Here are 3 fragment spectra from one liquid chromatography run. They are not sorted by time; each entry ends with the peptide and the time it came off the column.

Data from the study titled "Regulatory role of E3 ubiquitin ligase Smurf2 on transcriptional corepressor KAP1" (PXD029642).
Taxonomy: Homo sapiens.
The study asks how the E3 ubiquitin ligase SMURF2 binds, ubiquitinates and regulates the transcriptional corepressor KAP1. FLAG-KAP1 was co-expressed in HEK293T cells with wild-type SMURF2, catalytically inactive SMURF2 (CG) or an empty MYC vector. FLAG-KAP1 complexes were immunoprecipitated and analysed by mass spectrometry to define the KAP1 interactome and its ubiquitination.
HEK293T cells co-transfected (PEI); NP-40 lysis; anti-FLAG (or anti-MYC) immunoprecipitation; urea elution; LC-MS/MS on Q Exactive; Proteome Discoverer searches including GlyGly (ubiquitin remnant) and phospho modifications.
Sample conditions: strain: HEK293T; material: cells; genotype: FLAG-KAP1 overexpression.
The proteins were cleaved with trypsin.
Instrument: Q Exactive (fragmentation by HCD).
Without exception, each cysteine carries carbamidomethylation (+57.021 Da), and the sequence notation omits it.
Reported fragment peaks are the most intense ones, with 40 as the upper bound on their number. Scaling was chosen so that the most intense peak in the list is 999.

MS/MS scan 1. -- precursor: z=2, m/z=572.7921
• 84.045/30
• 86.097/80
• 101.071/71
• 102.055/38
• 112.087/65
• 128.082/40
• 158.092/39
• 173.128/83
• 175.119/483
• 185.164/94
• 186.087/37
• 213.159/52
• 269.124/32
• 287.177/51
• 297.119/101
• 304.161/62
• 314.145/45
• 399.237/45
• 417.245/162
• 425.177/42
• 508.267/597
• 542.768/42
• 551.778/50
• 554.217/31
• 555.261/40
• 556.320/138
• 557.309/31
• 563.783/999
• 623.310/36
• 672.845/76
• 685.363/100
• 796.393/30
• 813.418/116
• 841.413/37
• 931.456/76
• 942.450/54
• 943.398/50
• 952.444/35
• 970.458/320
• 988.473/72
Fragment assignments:
m/z 175.12: y1
m/z 304.16: y2
m/z 417.25: y3
m/z 287.18: y4^2
m/z 508.27: y8^2
m/z 841.41: b7
m/z 970.46: b8
m/z 158.09: y1-17
m/z 399.24: y3-18
m/z 556.32: y4-17
m/z 685.36: y5-17
m/z 813.42: y6-17
m/z 297.12: b3-18
m/z 425.18: b4-18
m/z 554.22: b5-18
m/z 952.44: b8-18
m/z 102.06: a1
m/z 563.78: precursor-18^2
m/z 186.09: GQ internal
m/z 314.15: GQQ internal
m/z 84.05: imm E-18
m/z 86.10: imm L/I
m/z 101.07: imm Q
m/z 112.09: imm R-17
Possible sequences:
1. EGQQERLER, 99%
tR = 21.3 min

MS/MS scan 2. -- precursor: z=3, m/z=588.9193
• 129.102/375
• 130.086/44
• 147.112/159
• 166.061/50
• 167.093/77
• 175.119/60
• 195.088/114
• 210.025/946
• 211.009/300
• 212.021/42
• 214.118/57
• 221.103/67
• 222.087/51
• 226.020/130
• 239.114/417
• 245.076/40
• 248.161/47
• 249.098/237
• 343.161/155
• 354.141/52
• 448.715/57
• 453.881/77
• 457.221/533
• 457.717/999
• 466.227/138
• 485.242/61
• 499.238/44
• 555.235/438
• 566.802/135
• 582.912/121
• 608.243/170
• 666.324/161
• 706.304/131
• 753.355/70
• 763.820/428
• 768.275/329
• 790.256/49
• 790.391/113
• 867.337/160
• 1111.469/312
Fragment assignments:
m/z 175.12: y1
m/z 608.24: y5
m/z 768.28: y6
m/z 867.34: y7
m/z 1111.47: y9
m/z 706.30: y12^2
m/z 763.82: y13^2
m/z 555.24: y14^3
m/z 239.11: b2
m/z 354.14: b3
m/z 499.24: b9^2
m/z 221.10: b2-18
m/z 582.91: precursor-18^3
Possible sequences:
1. THN(deam)GDKPFVCSECGR, 99%
tR = 26.2 min

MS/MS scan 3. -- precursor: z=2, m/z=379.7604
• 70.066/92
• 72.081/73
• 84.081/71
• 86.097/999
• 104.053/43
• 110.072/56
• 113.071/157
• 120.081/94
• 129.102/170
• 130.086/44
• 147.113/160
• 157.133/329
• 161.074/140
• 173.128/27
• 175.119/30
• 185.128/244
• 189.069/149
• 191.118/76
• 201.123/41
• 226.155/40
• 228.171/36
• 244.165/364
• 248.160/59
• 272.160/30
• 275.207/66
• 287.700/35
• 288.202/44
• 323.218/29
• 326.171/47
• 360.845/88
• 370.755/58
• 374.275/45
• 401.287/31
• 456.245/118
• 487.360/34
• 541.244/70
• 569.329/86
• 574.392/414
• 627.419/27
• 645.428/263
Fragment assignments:
m/z 147.11: y1
m/z 275.21: y2
m/z 374.28: y3
m/z 574.39: y5
m/z 287.70: y5^2
m/z 645.43: y6
m/z 323.22: y6^2
m/z 185.13: b2
m/z 129.10: y1-18
m/z 130.09: y1-17
m/z 627.42: y6-18
m/z 157.13: a2
m/z 370.76: precursor-18^2
m/z 173.13: VT-28 internal
m/z 201.12: VT internal
m/z 228.17: VK internal
m/z 272.16: AVT internal
m/z 72.08: imm V
m/z 84.08: imm K-17
m/z 86.10: imm L/I
Possible sequences:
1. IAVTVKK, 98%
tR = 34.3 min